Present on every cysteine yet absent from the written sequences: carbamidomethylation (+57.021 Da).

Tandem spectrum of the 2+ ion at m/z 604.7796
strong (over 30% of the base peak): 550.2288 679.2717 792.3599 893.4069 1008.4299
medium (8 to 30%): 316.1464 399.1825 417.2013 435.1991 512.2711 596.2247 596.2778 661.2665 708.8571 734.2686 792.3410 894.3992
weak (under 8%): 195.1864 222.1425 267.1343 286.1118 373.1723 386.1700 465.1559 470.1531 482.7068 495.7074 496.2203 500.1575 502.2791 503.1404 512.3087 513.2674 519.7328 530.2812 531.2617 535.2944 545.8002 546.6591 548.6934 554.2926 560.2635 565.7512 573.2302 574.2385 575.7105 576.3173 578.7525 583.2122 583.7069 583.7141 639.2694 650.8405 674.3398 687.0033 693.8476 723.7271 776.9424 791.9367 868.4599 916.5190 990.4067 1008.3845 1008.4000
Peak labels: y3 +CQK (435.20), y4 +D (550.23), y5 +E (679.27), y6 +I (792.36), y7 +T (893.41), y8 +D (1008.43), b3 +SLD (316.15), b4 +T (417.20), b5 +I (530.28), y5-H2O (661.27), y8-H2O (990.41), y8-H2O²⁺ (495.71), b4-H2O (399.18), b5-H2O (512.27)
Best candidate: SLDTIEDCQK (high)
Modifications: only the fixed ones | Explained intensity: 56% | Bonds covered: 6 of 9 | Residues the ladder does not order: S1-L2, C8-K10

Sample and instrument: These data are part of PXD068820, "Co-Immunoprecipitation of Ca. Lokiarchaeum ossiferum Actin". Sample origin: Candidatus Lokiarchaeum ossiferum. The sample: material: formaldehyde-crosslinked cell lysate; treatment: anti-Lokiactin antibody pull-down; extract: immunoprecipitation, on-bead digest. The peptides come from proteins digested with trypsin. Source instrument: timsTOF HT.